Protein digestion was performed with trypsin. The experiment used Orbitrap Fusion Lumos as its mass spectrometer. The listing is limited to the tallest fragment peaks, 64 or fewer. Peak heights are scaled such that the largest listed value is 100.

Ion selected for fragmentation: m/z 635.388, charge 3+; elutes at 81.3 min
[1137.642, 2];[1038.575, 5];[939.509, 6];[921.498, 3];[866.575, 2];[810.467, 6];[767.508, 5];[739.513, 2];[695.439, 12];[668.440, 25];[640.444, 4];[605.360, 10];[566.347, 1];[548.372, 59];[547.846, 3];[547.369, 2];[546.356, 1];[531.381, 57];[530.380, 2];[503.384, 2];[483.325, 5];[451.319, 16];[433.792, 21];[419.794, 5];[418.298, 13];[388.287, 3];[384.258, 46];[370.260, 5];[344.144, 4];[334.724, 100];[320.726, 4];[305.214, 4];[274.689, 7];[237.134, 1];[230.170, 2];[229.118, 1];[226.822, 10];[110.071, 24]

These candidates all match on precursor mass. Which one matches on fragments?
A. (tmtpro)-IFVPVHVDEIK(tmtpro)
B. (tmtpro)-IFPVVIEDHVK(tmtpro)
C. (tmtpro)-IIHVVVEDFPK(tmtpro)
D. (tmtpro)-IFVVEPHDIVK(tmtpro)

Best fit: C
Ion types: b and y; matched: 2 for A, 2 for B, 19 for C and 2 for D.

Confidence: near certain, 99%
Annotation:
  110.071 imm(H)
  229.118 int(VE)
  237.134 int(HV)
  274.689 y2 2+
  305.214 intact tag
  334.724 b3 2+
  344.144 int(VED)
  384.258 b4 2+
  418.298 b1
  433.792 b5 2+
  451.319 y1
  483.325 b6 2+
  503.384 a2
  531.381 b2
  547.846 b7 2+
  548.372 y2
  605.360 b8 2+
  640.444 a3
  668.440 b3
  695.439 y3
  739.513 a4
  767.508 b4
  810.467 y4
  866.575 b5
  921.498 y5-H2O
  939.509 y5
  1038.575 y6
  1137.642 y7